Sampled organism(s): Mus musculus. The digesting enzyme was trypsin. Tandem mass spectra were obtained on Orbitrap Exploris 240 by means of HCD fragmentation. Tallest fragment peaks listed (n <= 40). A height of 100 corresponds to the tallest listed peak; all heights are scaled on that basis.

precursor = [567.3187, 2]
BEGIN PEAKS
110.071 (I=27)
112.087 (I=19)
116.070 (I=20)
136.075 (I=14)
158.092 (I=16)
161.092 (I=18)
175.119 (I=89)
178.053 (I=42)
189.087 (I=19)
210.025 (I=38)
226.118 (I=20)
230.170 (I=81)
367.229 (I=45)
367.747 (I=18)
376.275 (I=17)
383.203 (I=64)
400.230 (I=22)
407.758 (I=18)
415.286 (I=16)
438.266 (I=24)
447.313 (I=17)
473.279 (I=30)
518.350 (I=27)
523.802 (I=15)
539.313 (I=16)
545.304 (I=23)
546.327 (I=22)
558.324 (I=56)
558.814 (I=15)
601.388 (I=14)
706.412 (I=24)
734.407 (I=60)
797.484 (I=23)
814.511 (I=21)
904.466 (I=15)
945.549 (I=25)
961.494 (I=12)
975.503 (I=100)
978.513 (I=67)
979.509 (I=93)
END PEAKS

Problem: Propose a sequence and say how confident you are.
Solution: STMGK[TMT6plex]PQR (confidence 0.98)

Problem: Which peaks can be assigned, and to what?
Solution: y1 (175.119) | y3 (400.230) | y5 (814.511) | y5^2 (407.758) | y6 (945.549) | y6^2 (473.279) | y7^2 (523.802) | b2 (189.087) | b5 (734.407) | y1-NH3 (158.092) | y3-NH3 (383.203) | y5-NH3 (797.484) | a2 (161.092) | a5 (706.412) | int MGK[TMT6plex] (546.327) | Imm-R-NH3 (112.087) | intact tag (230.170)

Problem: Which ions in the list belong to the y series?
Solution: y1, y3, y5, y6 and y7.

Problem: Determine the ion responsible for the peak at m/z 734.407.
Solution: At m/z 734.407: b5, corresponding to the first 5 residues (STMGK), charge 1+.